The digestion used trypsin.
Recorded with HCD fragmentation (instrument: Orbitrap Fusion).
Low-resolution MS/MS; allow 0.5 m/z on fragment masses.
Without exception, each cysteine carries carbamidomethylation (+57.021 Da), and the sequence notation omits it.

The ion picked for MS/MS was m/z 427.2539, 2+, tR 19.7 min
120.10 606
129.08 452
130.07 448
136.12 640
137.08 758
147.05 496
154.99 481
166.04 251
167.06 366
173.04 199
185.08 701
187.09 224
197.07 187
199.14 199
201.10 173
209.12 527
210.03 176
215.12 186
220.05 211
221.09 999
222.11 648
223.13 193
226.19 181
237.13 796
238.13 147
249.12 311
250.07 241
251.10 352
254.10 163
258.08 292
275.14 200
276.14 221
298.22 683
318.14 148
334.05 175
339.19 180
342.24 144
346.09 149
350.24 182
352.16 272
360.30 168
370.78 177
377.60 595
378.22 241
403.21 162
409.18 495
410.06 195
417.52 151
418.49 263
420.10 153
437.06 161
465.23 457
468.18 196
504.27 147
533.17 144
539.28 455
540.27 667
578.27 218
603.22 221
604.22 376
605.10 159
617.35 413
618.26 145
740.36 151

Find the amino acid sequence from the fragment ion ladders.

Neutral precursor mass: 852.493 Da, from m/z 427.2539 at charge 2+.

Stepping through the y ions from the C-terminus, beginning from water plus a proton (19.018):
y(n) 154.99: +135.97 = residues not identified by this step
y(n) 254.10: +99.11 = V
y(n) 504.27: +250.17 = a gap (could be H + L/I, or S + Y, in either order)
y(n) 617.35: +113.08 = L/I
What remains between the final y ion and the whole peptide (MH+)? 236.15 = a gap (could be H + V, in either order)

b ladder as read from the N-terminus, with a proton (1.007) as the base:
b2 237.13: +236.12 = a gap (could be H + V, in either order)
b3 350.24: +113.11 = L/I
b4 437.06: +86.82 = S
Between the last b ion and the whole peptide (MH+ - H2O): 398.43 = residues not identified by this step

The complement of y 254.10 lies 163.35 from b 437.06: Y

From these steps alone: [gap 236.12]LSYV[gap 135.97]. L stands for leucine or isoleucine, which have the same mass.

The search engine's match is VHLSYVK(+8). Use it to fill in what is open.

236.12 Da is VH, whose residues add up to 236.127.
135.97 Da is K(+8), whose residues add up to 136.109.
Total: 852.495 Da calculated, 852.493 Da from the precursor.

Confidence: 99%
Peaks accounted for:
- 237.13: b2
- 137.08: y1-H2O
- 136.12: imm Y
- 377.60: y6^2
- 209.12: a2
- 154.99: y1
- 617.35: y5
- 418.49: precursor-H2O^2
- 350.24: b3
- 254.10: y2
- 437.06: b4
- 504.27: y4
- 618.26: y5 13C